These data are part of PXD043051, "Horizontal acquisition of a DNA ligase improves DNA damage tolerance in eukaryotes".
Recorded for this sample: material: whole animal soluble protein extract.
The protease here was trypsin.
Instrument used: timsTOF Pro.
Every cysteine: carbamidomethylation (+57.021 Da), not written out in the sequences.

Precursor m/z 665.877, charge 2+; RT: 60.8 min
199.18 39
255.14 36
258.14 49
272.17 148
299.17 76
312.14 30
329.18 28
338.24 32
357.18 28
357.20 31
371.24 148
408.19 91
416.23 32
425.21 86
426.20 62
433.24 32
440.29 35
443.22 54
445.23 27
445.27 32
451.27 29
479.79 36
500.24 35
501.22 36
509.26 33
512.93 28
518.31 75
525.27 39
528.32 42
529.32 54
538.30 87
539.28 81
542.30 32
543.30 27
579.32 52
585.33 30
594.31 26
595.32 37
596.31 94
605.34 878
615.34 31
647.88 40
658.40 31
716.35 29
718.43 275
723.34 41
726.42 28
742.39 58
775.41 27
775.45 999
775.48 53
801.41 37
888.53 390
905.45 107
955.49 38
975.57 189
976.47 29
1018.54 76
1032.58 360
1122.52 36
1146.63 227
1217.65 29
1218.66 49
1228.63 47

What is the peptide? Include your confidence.
1) LANGSLGISFVPR	very strong, 99%

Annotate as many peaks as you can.
255.14 y2-17; 272.17 y2; 299.17 b3; 371.24 y3; 425.21 b5-18; 426.20 b5-17; 443.22 b5; 518.31 y4; 538.30 b6-18; 539.28 b6-17; 595.32 b7-18; 596.31 b7-17; 605.34 y5; 718.43 y6; 726.42 b8; 775.45 y7; 888.53 y8; 975.57 y9; 1032.58 y10; 1146.63 y11; 1217.65 y12

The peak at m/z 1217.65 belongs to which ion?
Identity of m/z 1217.65: y12 - the last 12 residues (ANGSLGISFVPR), charge 1+.